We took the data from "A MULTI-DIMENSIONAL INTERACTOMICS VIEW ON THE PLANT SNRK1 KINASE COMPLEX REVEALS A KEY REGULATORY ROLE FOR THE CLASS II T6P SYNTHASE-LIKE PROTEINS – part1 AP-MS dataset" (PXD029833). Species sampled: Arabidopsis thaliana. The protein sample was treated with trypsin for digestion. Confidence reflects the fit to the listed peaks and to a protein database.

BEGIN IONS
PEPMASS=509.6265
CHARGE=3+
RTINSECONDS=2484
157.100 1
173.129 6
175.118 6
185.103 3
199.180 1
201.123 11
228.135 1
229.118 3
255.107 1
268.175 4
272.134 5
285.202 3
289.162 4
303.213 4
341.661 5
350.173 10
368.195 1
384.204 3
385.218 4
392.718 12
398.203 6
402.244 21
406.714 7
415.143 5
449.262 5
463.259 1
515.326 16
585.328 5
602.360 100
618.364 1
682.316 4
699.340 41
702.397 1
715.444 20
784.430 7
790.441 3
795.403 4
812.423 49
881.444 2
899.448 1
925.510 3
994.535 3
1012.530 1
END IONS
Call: KRPSDDLISLLNR (99%)
PTMs: none
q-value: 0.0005
Peaks accounted for: 173.13 (internal IS-CO); 175.12 (y1); 201.12 (internal IS); 228.14 (internal LN); 229.12 (internal DL); 268.18 (b2-NH3); 272.13 (y2-NH3); 285.20 (b2); 289.16 (y2); 341.66 (b6-NH3²⁺); 350.17 (b6²⁺); 385.22 (y3-NH3); 398.20 (b7-NH3²⁺); 402.24 (y3); 406.71 (b7²⁺); 415.14 (internal PSDD); 463.26 (b8²⁺); 515.33 (y4); 585.33 (y5-NH3); 602.36 (y5); 682.32 (b6-NH3); 699.34 (b6); 715.44 (y6); 784.43 (a7); 795.40 (b7-NH3); 812.42 (b7); 925.51 (b8); 994.54 (b9-H2O); 1012.53 (b9)